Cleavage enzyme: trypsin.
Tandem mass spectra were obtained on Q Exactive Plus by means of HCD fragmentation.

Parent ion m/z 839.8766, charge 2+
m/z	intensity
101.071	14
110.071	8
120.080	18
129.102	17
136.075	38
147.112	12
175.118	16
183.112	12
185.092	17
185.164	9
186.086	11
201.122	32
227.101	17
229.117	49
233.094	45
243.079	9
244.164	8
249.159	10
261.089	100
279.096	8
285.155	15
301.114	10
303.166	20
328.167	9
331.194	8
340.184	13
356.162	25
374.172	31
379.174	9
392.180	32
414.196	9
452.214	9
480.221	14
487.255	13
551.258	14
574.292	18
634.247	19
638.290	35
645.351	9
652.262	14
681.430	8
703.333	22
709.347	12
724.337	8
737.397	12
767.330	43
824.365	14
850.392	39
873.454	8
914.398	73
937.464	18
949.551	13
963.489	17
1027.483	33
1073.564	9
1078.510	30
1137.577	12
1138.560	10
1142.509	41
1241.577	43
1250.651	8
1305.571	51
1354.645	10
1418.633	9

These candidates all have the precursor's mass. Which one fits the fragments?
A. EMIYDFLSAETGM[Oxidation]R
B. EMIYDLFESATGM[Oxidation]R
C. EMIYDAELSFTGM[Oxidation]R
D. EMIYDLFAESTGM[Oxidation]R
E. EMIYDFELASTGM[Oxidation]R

It is B, EMIYDLFESATGM[Oxidation]R.

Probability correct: 99%
Fragment ions:
261.089  b2
914.398  y8
1305.571  y11
229.117  int DL
233.094  a2
767.330  y7
1241.577  y11-CH4SO
1142.509  y10
136.075  imm(Y)
638.290  y6
1027.483  y9
201.122  int DL-CO
392.180  int IYD
374.172  b3
1078.510  y10-CH4SO
356.162  b3-H2O
703.333  y7-CH4SO
634.247  b5-H2O
120.080  imm(F)
574.292  y6-CH4SO
963.489  y9-CH4SO
175.118  y1
551.258  y5
652.262  b5
480.221  y4
379.174  y3
243.079  b2-H2O
279.096  int YD